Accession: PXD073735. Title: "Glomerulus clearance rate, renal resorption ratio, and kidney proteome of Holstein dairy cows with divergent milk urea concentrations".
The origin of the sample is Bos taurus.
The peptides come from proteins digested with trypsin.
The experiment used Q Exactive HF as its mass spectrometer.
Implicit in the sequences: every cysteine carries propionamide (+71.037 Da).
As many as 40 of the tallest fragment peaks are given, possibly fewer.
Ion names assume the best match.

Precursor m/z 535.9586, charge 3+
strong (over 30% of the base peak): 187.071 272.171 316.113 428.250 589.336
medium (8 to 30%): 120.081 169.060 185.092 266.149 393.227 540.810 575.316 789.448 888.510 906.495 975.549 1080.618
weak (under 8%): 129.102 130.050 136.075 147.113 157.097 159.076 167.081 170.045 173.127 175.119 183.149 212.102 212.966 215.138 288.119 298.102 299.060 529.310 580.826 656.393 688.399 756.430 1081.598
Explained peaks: 589.34 y(10)++; 187.07 b(2); 272.17 y(2); 316.11 b(3); 540.81 y(9)++; 1080.62 y(9); 169.06 b(2)-H2O; 288.12 a(3); 756.43 y(6); 175.12 y(1); 159.08 a(2); 298.10 b(3)-H2O; 529.31 y(4); 580.83 y(10)-NH3++; 212.10 int(PN); 130.05 b(1)
Rank 1: (ac)-SGELPPNINIKEPR - 0.99
Modifications: acetylation on the N-terminus
Elemental formula: C70H116N20O23
Precursor error: +1.1 ppm
Backbone bonds with an ion: 9 of 13
Protein: Sideroflexin-1 (SFXN1, Q5E9M8)
Protein positions: 2-15
Protein's organism: Bos taurus
Precursor neutral mass: 1604.854 Da
Stretches of unproven order: P6-I8, N9-I10, K11-E12